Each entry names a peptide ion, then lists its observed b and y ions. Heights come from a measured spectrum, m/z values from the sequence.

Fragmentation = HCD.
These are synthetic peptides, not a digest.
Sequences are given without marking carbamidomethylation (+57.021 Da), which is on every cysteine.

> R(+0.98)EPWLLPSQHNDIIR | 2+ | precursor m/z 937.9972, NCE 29
(175.1190,2) <y1>; (287.1350,4) <b2>; (401.2871,5) <y3>; (516.3140,1) <y4>; (540.2833,5) <y9^2+>;
(596.8253,6) <y10^2+>; (653.3673,1) <y11^2+>; (683.3511,4) <b5>; (746.4070,1) <y12^2+>; (767.4158,2) <y6>;
(794.9333,51) <y13^2+>; (796.4352,2) <b6>; (859.4547,7) <y14^2+>; (982.5065,2) <y8>; (1079.5592,100) <y9>;
(1192.6433,30) <y10>; (1305.7274,11) <y11>; (1588.8595,7) <y13>

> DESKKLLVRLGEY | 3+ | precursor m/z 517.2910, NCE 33
(182.0812,100) <y1>; (245.0768,35) <b2>; (311.1237,1) <y2>; (332.1089,4) <b3>; (351.1951,9) <b6^2+>;
(368.1452,1) <y3>; (407.7371,5) <b7^2+>; (425.2451,2) <y7^2+>; (457.2713,7) <b8^2+>; (460.2038,2) <b4>;
(481.2293,2) <y4>; (535.3218,12) <b9^2+>; (545.8346,9) <y9^2+>; (588.2988,9) <b5>; (591.8639,4) <b10^2+>;
(609.8821,5) <y10^2+>; (620.3746,13) <b11^2+>; (637.3304,21) <y5>; (653.3981,33) <y11^2+>; (684.8959,73) <b12^2+>;
(701.3828,8) <b6>; (717.9194,2) <y12^2+>; (736.3988,43) <y6>; (814.4669,2) <b7>; (849.4828,21) <y7>;
(962.5670,9) <y8>; (1090.6619,4) <y9>

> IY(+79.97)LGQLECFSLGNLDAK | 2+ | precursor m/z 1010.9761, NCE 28
(147.1128,6) <y1>; (218.1499,18) <y2>; (333.1768,18) <y3>; (357.1210,100) <b2>; (446.2609,10) <y4>;
(470.2051,46) <b3>; (527.2265,16) <b4>; (560.3038,8) <y5>; (617.3253,37) <y6>; (627.2952,3) <y11^2+>;
(655.2851,26) <b5>; (730.4094,18) <y7>; (768.3691,17) <b6>; (817.4414,30) <y8>; (832.9193,2) <y15^2+>;
(897.4117,9) <b7>; (964.5098,21) <y9>; (1057.4424,7) <b8>; (1124.5405,42) <y10>; (1253.5830,45) <y11>;
(1366.6671,32) <y12>; (1494.7257,3) <y13>; (1551.7472,24) <y14>; (1664.8312,11) <y15>

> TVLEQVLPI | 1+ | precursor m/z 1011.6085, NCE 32
(201.1234,44) <b2>; (229.1547,31) <y2>; (314.2074,41) <b3>; (342.2387,17) <y3>; (443.2500,36) <b4>;
(571.3086,75) <b5>; (670.3770,100) <b6>; (783.4611,13) <b7>

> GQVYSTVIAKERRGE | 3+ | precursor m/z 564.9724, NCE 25
(186.0873,52) <b2>; (285.1557,14) <b3>; (529.3093,2) <y9^2+>; (579.8331,6) <y10^2+>; (623.3491,31) <y11^2+>;
(704.8808,100) <y12^2+>; (754.4150,92) <y13^2+>

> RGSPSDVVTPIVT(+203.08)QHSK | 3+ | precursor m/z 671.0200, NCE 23
(234.1448,3) <y2>; (350.1747,30) <b7^2+>; (371.2037,5) <y3>; (399.7089,55) <b8^2+>; (450.2327,100) <b9^2+>;
(498.7591,2) <b10^2+>; (499.2623,3) <y4>; (555.3011,7) <b11^2+>; (556.8010,77) <y8^2+>; (600.2736,31) <b6>;
(604.8353,5) <b12^2+>; (607.3248,35) <y9^2+>; (656.8590,2) <y10^2+>; (699.3420,74) <b7>; (798.4105,78) <b8>;
(803.3893,10) <y5>; (899.4581,81) <b9>; (902.4578,17) <y6>; (1015.5419,5) <y7>; (1109.5950,6) <b11>;
(1112.5946,91) <y8>; (1213.6423,21) <y9>